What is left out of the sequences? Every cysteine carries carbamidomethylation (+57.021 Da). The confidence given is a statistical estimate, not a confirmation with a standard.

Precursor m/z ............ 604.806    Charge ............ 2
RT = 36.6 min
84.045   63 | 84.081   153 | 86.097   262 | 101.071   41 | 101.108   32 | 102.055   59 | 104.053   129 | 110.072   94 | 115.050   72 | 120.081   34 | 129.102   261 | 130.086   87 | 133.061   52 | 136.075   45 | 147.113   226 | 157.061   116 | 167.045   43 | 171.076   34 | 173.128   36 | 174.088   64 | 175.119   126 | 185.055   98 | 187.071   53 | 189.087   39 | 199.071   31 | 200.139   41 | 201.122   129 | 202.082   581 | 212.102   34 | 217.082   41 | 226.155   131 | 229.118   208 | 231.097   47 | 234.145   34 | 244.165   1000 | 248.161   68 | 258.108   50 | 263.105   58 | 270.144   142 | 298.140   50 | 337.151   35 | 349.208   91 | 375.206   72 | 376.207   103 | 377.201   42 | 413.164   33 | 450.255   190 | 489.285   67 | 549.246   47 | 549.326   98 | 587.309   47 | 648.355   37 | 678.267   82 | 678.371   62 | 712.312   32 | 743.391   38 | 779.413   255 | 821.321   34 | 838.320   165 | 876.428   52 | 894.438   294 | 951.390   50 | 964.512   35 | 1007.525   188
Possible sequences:
1. SNLDTEVTTTK [almost certain, 99%]
Molecular formula: C49H85N13O22
Calculated monoisotopic mass: 1207.5932 Da
Cleavages seen: 9 of 10
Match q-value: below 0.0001
Taxon: Mus musculus
Neutral mass: 1207.597 Da
Peak identities:
84.045   63 = imm(E-H2O) | 84.081   153 = imm(K-NH3) | 86.097   262 = imm(L/I) | 101.071   41 = n/a | 101.108   32 = imm(K) | 102.055   59 = imm(E) | 104.053   129 = n/a | 110.072   94 = n/a | 115.050   72 = n/a | 120.081   34 = n/a | 129.102   261 = y1-H2O | 130.086   87 = y1-NH3 | 133.061   52 = n/a | 136.075   45 = n/a | 147.113   226 = y1 | 157.061   116 = n/a | 167.045   43 = n/a | 171.076   34 = n/a | 173.128   36 = n/a | 174.088   64 = a2 | 175.119   126 = n/a | 185.055   98 = b2-NH3 | 187.071   53 = n/a | 189.087   39 = n/a | 199.071   31 = n/a | 200.139   41 = n/a | 201.122   129 = n/a | 202.082   581 = b2 | 212.102   34 = n/a | 217.082   41 = n/a | 226.155   131 = n/a | 229.118   208 = n/a | 231.097   47 = n/a | 234.145   34 = n/a | 244.165   1000 = n/a | 248.161   68 = y2 | 258.108   50 = n/a | 263.105   58 = n/a | 270.144   142 = n/a | 298.140   50 = b3-NH3 | 337.151   35 = n/a | 349.208   91 = y3 | 375.206   72 = n/a | 376.207   103 = n/a | 377.201   42 = n/a | 413.164   33 = b4-NH3 | 450.255   190 = y4 | 489.285   67 = n/a | 549.246   47 = n/a | 549.326   98 = y5 | 587.309   47 = n/a | 648.355   37 = n/a | 678.267   82 = n/a | 678.371   62 = y6 | 712.312   32 = n/a | 743.391   38 = n/a | 779.413   255 = y7 | 821.321   34 = n/a | 838.320   165 = n/a | 876.428   52 = y8-H2O | 894.438   294 = y8 | 951.390   50 = n/a | 964.512   35 = n/a | 1007.525   188 = y9

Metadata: Species: Mus musculus. Sample conditions: material: whole brain; genotype: wild type (Grb2 fl/fl control). The proteins were cleaved with trypsin. Tandem mass spectra were obtained on Q Exactive Plus by means of HCD fragmentation.